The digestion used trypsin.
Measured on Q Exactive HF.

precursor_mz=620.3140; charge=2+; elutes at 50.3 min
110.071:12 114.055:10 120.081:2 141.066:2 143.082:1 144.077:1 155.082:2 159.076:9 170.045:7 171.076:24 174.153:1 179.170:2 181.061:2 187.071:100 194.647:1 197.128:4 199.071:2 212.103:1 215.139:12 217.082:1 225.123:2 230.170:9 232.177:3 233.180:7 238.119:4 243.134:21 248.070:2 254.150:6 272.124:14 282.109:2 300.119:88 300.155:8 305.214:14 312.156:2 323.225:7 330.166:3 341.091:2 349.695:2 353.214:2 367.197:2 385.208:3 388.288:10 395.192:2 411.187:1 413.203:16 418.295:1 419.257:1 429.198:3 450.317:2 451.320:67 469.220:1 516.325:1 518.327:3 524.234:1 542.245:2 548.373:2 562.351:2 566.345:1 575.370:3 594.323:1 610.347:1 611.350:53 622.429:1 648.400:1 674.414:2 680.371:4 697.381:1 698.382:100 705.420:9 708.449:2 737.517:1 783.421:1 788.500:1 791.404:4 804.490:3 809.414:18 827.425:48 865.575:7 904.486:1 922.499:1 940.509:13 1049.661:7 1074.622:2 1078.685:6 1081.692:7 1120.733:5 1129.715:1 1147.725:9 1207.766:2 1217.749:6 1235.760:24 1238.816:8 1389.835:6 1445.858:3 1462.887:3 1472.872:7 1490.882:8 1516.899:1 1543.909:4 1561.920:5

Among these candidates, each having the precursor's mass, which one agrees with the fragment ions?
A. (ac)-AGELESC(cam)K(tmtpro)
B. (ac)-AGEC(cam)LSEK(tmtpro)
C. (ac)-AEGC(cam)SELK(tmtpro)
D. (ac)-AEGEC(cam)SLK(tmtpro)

(ac)-AGELESC(cam)K(tmtpro), choice A.

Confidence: secure
Explained peaks: y1 at 451.320, y2 at 611.350, y3 at 698.382, y4 at 827.425, y5 at 940.509, b1 at 114.055, b2 at 171.076, b3 at 300.119, b4 at 413.203, b5 at 542.245, y2-NH3 at 594.323, y3-H2O at 680.371, y4-H2O at 809.414, y5-H2O at 922.499, b3-H2O at 282.109, b4-H2O at 395.192, b5-H2O at 524.234, a2 at 143.082, a3 at 272.124, a4 at 385.208, int. GE-CO at 159.076, int. GE at 187.071, int. ES-H2O at 199.071, int. EL-CO at 215.139, int. ES at 217.082, int. EL-H2O at 225.123, int. EL at 243.134, int. SC(cam) at 248.070, int. GEL at 300.155, int. LES-H2O at 312.156, int. LES at 330.166, int. GELE at 429.198, tag ion at 305.214